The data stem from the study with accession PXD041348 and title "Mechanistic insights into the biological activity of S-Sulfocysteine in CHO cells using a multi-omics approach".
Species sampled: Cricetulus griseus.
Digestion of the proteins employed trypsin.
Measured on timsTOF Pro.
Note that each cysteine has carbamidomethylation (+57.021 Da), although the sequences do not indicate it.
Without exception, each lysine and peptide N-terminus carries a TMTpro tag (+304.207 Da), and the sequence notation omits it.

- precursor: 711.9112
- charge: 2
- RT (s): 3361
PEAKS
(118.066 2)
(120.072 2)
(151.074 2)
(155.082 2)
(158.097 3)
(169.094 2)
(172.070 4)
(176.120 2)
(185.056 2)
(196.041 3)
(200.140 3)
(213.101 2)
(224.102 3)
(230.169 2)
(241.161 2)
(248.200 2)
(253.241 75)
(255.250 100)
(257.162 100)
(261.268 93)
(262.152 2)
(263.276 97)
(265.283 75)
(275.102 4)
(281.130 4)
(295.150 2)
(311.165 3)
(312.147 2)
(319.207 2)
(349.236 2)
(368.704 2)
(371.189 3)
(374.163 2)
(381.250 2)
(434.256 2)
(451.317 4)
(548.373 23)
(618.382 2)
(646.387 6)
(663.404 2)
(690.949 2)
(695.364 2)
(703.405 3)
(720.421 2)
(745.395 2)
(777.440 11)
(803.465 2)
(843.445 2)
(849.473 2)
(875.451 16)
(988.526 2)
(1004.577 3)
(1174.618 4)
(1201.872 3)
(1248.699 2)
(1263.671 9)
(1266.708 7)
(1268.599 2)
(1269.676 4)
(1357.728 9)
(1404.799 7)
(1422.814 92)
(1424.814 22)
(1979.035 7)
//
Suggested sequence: NNINDPK [90%]
Mods: only the fixed ones; Chemical formula: C49[13C]14H105N13[15N]4O19; Precursor error: -3.2 ppm; Intensity explained: 19%; Backbone bonds with an ion: 5 of 6; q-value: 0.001; Observed mass: 1421.808 Da; Stretches of unproven order: N2-I3
Fragment annotation: y1 = 451.317; y2 = 548.373; y3 = 663.404; y4 = 777.440; y6 = 1004.577; b3 = 646.387; b5 = 875.451; a3 = 618.382; prec-NH3++ = 703.405; prec = 1422.814